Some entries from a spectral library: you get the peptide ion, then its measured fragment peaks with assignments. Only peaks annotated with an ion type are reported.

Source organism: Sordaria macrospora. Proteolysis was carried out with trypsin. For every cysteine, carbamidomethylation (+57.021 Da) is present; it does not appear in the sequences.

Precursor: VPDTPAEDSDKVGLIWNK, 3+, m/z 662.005
147.113 18 y1
159.091 18 imm W
169.134 12 a2
244.129 10 y2-NH3
261.156 23 y2
447.235 30 y3
560.318 13 y4
628.982 28 y17+++
730.422 37 y6
786.408 100 y14++
829.488 22 y7
836.924 24 y15++
942.975 24 y17++
1474.740 16 y13
Confidence: 99%

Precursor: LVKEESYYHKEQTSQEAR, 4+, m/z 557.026
175.119 25 y1
185.165 100 a2
213.160 15 b2
228.170 6 int(VK)
246.156 64 y2
266.161 6 int(HK)
301.128 5 int(YH)
375.200 35 y3
486.230 9 y4-NH3
503.256 61 y4
590.288 57 y5
607.299 16 y10++
688.820 7 y11++
691.335 23 y6
813.874 7 y13++
819.392 19 y7
849.430 7 b7
931.412 6 y8-NH3
942.930 11 y15++
948.436 49 y8
1076.514 12 y9
Confidence: 99%

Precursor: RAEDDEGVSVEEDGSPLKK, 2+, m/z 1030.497
147.114 6 y1
183.150 6 int(PL-CO)
211.144 7 int(PL)
257.199 3 y2-H2O
275.208 21 y2
339.237 38 int(PLK)
357.188 4 b3
472.215 58 b4
485.345 48 y4
572.376 4 y5
587.242 57 b5
611.388 5 y6-H2O
629.399 62 y6
716.285 20 b6
744.422 8 y7
773.315 5 b7
872.372 30 b8
873.473 8 y8
959.413 5 b9
1002.516 6 y9
1021.494 100 parent-H2O++
1021.973 42 parent-NH3++
1058.459 17 b10
1187.513 23 b11
1188.614 7 y11
1316.551 19 b12
1344.704 15 y13
1431.584 96 b13
1473.752 38 y14
1488.604 8 b14
1547.651 8 a15
1557.615 36 b15-H2O
1575.641 77 b15
1588.786 32 y15
1757.782 5 a17
1785.766 32 b17
Confidence: 99%

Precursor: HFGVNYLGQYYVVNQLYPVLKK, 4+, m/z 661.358
186.087 15 int(GQ)
197.129 5 int(PV)
235.145 6 int(YV-CO)
242.186 3 int(LK)
243.108 3 int(NQ)
263.141 3 int(YV)
275.207 9 y2
285.133 9 b2
299.138 8 int(YY-CO)
310.212 4 int(PVL)
327.134 11 int(YY)
349.149 9 int(GQY)
356.194 2 int(NQL)
359.670 2 b6++
388.291 5 y3
418.208 2 int(FGVN)
426.199 10 int(YYV)
438.305 5 int(PVLK)
441.224 9 b4
473.273 2 int(LYPV)
512.210 3 int(GQYY)
538.244 2 b5-NH3
555.267 71 b5
584.413 51 y5
601.376 4 y10++
650.897 2 y11++
690.332 21 a6
700.327 2 b6-H2O
701.309 4 b6-NH3
718.332 100 b6
732.446 2 y12++
747.475 24 y6
831.410 11 b7
860.565 15 y7
869.496 2 y14-NH3++
906.492 3 y15++
971.594 2 y8-NH3
988.625 2 y8
1016.488 9 b9
1102.660 35 y9
1184.690 3 y10-NH3
1201.732 37 y10
1300.811 12 y11
1463.852 9 y12
1626.910 9 y13
Confidence: 99%